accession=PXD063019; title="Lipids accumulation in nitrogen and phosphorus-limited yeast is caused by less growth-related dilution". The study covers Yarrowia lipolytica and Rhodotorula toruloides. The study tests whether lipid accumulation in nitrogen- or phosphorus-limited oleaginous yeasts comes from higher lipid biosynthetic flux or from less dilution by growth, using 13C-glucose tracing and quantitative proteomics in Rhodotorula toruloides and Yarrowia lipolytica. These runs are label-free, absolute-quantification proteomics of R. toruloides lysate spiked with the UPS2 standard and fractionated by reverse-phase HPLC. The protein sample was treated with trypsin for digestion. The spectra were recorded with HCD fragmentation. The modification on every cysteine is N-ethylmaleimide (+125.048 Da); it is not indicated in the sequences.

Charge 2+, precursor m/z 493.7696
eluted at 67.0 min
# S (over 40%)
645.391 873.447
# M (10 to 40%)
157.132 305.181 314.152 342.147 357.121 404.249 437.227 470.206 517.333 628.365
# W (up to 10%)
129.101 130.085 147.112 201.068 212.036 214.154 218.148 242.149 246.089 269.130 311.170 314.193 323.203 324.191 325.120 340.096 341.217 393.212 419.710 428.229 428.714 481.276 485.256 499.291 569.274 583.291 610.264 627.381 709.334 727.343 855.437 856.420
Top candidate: ICQIVSAK (secure, 99%)
Mods: only the fixed ones
Formula: C43H75N11O13S
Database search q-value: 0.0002
Termini: one end was not made by the enzyme
Residues whose order the peaks leave open: none
Labelled peaks:
- y1-H2O, 129.101
- y1-NH3, 130.085
- y1, 147.112
- int(QI-CO), 214.154
- y2, 218.148
- int(QI), 242.149
- y3, 305.181
- a2, 314.152
- y6-H2O++, 314.193
- int(QIV), 341.217
- b2, 342.147
- int(CQ), 357.121
- y4, 404.249
- y7-NH3++, 428.714
- y7++, 437.227
- b3, 470.206
- p-NH3++, 485.256
- y5, 517.333
- int(CQIV), 569.274
- b4, 583.291
- y6-H2O, 627.381
- y6-NH3, 628.365
- y6, 645.391
- y7-H2O, 855.437
- y7-NH3, 856.420
- y7, 873.447